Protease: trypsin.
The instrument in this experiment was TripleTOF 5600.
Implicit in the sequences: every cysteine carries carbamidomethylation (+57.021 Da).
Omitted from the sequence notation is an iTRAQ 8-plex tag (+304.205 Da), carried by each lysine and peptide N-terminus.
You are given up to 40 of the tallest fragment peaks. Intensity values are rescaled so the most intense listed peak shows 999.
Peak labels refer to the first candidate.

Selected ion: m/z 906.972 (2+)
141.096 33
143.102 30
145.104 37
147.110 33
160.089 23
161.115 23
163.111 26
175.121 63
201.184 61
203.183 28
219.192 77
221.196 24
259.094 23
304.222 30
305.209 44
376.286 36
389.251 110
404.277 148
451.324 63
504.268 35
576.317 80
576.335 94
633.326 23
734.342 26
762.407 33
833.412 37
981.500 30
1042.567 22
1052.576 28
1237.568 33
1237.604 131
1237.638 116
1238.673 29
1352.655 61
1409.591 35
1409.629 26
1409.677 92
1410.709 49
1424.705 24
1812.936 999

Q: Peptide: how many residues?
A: A total of 14 residues.

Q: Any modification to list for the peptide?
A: Yes, record deamidation on N3.

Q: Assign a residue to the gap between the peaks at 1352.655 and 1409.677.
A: For a gap of 57.022, the match is glycine (G), with residue mass 57.021.

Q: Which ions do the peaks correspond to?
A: 175.121 = y1, 389.251 = y3, 504.268 = y4, 633.326 = y5, 1237.604 = y11, 1352.655 = y12, 1409.677 = y13, 404.277 = b1, 576.335 = b3, 762.407 = b5, 1424.705 = b11, 376.286 = a1, 1812.936 = parent

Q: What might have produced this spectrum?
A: VGN[+0.9840]GEAFVTEDTLR
Confidence in the match: very high, 99%

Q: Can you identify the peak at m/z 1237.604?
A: m/z 1237.604 is assigned as y11, that is, the last 11 residues (GEAFVTEDTLR), charge 1+.

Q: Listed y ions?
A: y1, y3, y4, y5, y11, y12 and y13.